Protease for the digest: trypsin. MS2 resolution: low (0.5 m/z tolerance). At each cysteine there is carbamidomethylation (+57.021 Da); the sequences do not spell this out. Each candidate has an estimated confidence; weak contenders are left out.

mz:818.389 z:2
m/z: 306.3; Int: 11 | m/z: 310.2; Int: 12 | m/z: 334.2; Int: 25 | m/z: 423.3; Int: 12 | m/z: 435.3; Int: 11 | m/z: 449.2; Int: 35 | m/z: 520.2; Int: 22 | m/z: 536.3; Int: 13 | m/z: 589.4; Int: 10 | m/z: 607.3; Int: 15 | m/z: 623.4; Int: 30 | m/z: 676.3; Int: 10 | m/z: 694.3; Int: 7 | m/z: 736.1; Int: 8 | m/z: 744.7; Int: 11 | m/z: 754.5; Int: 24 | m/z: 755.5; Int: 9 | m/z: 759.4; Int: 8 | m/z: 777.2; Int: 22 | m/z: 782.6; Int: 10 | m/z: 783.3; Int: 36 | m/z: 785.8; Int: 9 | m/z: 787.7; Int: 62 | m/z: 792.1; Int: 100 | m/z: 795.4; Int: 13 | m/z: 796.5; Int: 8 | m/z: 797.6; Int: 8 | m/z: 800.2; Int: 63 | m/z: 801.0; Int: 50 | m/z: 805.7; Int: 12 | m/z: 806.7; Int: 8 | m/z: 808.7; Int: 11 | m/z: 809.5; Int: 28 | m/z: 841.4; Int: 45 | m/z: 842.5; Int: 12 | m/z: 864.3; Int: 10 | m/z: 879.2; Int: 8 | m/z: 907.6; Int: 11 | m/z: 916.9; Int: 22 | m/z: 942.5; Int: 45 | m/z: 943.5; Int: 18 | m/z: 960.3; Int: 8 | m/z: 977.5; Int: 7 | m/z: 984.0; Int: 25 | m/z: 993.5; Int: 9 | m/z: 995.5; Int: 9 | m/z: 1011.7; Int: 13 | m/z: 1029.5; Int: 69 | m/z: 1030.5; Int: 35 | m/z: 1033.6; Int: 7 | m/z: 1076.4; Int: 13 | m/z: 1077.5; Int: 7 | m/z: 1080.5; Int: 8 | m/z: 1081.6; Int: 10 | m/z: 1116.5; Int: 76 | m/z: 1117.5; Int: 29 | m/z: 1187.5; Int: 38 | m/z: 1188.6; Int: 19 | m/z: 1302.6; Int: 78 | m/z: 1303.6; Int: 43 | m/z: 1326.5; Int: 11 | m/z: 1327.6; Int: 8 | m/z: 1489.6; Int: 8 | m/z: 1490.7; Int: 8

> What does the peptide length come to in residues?
It has 14 residues.

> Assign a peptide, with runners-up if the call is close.
FWDASSTSMSLLYK
Chance of being right: 0.99
Competing matches: none in contention

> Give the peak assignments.
y12 1302.6
y10 1116.5
y9 1029.5
y8 942.5
y7 841.4
y12 iso1 1303.6
y11 1187.5
b3 449.2
y9 iso1 1030.5
y5 623.4
y10 iso1 1117.5
p-H2O^2 809.5
b2 334.2
y6 754.5
b4 520.2
b7-H2O 777.2
y11 iso1 1188.6
y8 iso1 943.5
b5 607.3
y4 536.3
b7 795.4
y7 iso1 842.5
y2 310.2
y3 423.3
a2 306.3
b12 1326.5
b5-H2O 589.4
b6-H2O 676.3
b8-H2O 864.3
y6 iso1 755.5
b9-H2O 995.5
b13 1489.6
b7 iso1 796.5
b12 iso1 1327.6
b13 iso1 1490.7
b6 694.3

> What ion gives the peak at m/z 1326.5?
For m/z 1326.5, the assignment is b12: the first 12 residues (FWDASSTSMSLL), charge 1+.

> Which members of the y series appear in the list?
y2, y3, y4, y5, y6, y7, y8, y9, y10, y11 and y12.

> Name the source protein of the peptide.
Lethal(2) giant larvae-like protein 1 (CGI_10007347, K1PU46), residues 975 to 988 (other genes whose proteins hold it: 1).

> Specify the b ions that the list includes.
b2, b3, b4, b5, b6, b7, b12 and b13.